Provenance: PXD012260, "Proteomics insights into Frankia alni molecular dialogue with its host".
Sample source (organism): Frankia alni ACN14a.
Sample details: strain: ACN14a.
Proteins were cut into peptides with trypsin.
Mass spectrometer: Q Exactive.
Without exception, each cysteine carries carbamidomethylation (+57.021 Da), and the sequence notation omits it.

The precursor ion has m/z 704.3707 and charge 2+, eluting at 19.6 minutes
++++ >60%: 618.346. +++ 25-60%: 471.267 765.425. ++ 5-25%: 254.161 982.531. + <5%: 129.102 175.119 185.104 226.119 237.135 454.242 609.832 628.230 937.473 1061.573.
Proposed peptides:
#1 GDPRPVVTDPQAR - 90%
PTMs: none; Molecular formula: C59H98N20O20; Calculated monoisotopic mass: 1406.7266 Da; Precursor mass error: +0.2 ppm; Matched intensity: 78%; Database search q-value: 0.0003; Protein's organism: Frankia alni
Matched peaks: y1 = 175.119 | y4 = 471.267 | y9 = 982.531 | y11(2+) = 618.346 | b9 = 937.473 | y4-NH3 = 454.242 | y11-NH3(2+) = 609.832 | internal-PQ = 226.119 | internal-PR = 254.161